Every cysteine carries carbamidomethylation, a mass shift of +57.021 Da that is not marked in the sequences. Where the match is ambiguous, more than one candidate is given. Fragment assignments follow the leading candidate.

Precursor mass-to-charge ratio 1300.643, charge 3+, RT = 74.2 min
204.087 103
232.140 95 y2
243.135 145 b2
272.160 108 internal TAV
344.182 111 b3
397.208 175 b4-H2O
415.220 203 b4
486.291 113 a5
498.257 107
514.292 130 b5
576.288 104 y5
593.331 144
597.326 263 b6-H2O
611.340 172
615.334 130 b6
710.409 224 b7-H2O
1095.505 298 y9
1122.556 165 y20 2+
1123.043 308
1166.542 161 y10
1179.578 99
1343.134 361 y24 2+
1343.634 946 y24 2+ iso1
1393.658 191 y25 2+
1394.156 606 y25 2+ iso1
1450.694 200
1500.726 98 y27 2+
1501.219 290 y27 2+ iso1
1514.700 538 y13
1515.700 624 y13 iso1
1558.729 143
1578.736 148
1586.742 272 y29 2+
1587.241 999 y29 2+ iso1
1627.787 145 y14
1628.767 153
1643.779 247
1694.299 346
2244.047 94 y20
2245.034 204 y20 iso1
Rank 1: LETAVTIGDTITPACLPEAGYVLPHNAPCYVTGWGR - probable, 90%
Chemical formula: C174H267N45O53S2
Calculated mass: 3898.9022 Da
Share of listed intensity explained: 78%
Backbone bonds with an ion: 16 of 35
Species: Danio rerio
Measured neutral mass: 3898.907 Da
Order not shown by the fragments: L1-E2, G8-D9, T10-I11, P13-L16, P17-V22, P24-N26, P28-V31, T32-W34, G35-R36

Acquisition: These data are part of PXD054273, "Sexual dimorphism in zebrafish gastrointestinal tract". Organism of origin: Danio rerio. The sample: material: gastrointestinal tract. Proteins were cut into peptides with trypsin. The fragmentation method was HCD, and the measurements were made on Q Exactive HF.